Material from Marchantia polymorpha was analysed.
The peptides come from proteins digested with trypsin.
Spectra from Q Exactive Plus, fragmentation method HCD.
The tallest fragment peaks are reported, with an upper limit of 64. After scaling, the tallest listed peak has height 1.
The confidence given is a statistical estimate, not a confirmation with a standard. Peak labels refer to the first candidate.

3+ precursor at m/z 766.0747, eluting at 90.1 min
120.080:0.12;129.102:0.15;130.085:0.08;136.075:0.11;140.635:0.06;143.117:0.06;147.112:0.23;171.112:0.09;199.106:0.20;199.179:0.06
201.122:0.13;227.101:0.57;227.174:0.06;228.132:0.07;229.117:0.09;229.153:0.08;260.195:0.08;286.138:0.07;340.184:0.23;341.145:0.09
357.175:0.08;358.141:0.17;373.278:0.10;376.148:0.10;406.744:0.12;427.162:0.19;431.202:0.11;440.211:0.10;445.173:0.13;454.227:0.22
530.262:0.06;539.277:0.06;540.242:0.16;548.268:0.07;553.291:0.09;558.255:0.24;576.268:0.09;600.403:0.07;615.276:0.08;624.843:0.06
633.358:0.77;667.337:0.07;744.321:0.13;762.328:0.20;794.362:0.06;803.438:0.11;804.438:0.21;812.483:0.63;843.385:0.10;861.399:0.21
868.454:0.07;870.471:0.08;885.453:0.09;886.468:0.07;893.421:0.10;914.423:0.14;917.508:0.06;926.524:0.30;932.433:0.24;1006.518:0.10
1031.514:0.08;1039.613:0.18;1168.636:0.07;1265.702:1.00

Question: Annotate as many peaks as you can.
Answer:
147.112 → y1
260.195 → y2
373.278 → y3
600.403 → y5
812.483 → y7
406.744 → y7++
926.524 → y8
1039.613 → y9
1168.636 → y10
1265.702 → y11
633.358 → y11++
917.508 → y17++
229.117 → b2
376.148 → b3
576.268 → b5
762.328 → b7
861.399 → b8
932.433 → b9
129.102 → y1-H2O
130.085 → y1-NH3
624.843 → y11-NH3++
358.141 → b3-H2O
445.173 → b4-H2O
558.255 → b5-H2O
615.276 → b6-H2O
744.321 → b7-H2O
843.385 → b8-H2O
914.423 → b9-H2O
201.122 → a2
548.268 → a5
143.117 → internal IG-CO
171.112 → internal IG
199.106 → internal PE-CO
199.179 → internal LI-CO
227.101 → internal PE
227.174 → internal LI
228.132 → internal LN
286.138 → internal GEV
340.184 → internal PEL
341.145 → internal PDQ
357.175 → internal ELN
440.211 → internal LNPD
454.227 → internal PELN
553.291 → internal PDQVL

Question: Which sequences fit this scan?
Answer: EVM[+15.9949]SIGEVAVPELNPDQVLIK
Reliability: secure

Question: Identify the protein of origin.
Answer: Enoyl reductase (ER) domain-containing protein (AXG93_4620s1650, A0A176VX20), residues 107 to 127.